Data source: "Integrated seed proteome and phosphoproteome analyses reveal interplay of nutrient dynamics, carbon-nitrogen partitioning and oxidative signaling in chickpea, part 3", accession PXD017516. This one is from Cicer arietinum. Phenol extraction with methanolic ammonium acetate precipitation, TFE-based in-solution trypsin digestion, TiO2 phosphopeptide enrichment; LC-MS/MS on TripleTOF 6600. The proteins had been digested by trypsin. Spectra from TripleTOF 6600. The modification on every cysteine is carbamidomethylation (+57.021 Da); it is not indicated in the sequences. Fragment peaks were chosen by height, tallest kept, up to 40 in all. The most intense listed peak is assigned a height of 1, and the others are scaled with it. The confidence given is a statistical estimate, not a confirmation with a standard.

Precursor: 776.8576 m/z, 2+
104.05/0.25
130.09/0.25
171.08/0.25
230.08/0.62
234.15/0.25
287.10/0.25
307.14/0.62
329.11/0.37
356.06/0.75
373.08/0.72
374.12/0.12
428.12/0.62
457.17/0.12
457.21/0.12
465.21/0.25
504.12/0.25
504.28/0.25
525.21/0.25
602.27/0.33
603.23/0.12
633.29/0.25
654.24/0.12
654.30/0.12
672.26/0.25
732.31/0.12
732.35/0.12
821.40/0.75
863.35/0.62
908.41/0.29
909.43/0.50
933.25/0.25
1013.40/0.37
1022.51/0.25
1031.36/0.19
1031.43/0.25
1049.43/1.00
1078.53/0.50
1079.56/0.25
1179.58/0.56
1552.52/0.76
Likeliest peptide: NDGSTGLSSTEQAASK [fairly high]
Modifications: none; Molecular formula: C60H101N19O29; Bond coverage: 7 of 15; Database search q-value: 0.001; Organism: Cicer arietinum; Measured neutral mass: 1551.701 Da; Order not fixed by the main ion series: N1-D2, G6-S8, S9-E11, Q12-A14, S15-K16
Peak assignments: 230.08 b(2) | 234.15 y(2) | 287.10 b(3) | 457.17 b(5)-H2O | 504.28 y(5) | 732.31 b(8) | 821.40 y(8) | 1031.43 b(11)-H2O | 1049.43 b(11) | 1078.53 y(11) | 1179.58 y(12)